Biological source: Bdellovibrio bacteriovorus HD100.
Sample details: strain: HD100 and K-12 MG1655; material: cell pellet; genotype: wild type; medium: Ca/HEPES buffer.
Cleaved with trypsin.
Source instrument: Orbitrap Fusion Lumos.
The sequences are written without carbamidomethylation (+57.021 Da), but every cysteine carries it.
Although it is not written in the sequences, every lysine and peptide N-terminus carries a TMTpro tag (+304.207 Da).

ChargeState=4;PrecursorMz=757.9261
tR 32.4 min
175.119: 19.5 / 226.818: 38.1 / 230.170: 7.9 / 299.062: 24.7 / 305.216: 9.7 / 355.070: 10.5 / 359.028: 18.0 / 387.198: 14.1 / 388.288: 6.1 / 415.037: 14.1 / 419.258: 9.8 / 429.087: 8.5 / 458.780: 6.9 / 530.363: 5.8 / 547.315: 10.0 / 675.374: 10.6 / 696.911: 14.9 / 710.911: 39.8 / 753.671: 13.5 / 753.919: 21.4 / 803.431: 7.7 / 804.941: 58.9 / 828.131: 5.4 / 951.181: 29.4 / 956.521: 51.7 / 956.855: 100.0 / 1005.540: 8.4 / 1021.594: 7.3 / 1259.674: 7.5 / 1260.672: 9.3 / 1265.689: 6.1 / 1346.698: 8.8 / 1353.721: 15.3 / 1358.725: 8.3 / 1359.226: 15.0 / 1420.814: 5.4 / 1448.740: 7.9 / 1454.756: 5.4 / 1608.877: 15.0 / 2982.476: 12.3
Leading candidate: NQQQGQKPPQNQQPKPDR (confidence 90%)
Chemical formula: C111[13C]21H217N35[15N]6O39 | Mass error: -1.0 ppm | Intensity explained: 36% | Cleavages seen: 8 of 17 | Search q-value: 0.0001 | Organism: Bdellovibrio bacteriovorus | Precursor neutral mass: 3027.675 Da
Peak annotations: {"y(1)": 175.119, "y(3)": 387.198, "y(5) 2+": 458.780, "y(11)": 1608.877, "y(11) 2+": 804.941, "y(16) 3+": 828.131, "b(1)": 419.258, "b(2)": 547.315, "b(3)": 675.374, "b(4)": 803.431, "b(7)": 1420.814, "b(7) 2+": 710.911, "parent-NH3 4+": 753.671, "cleaved tag": 305.216, "parent-NH3 4+ isotope": 753.919}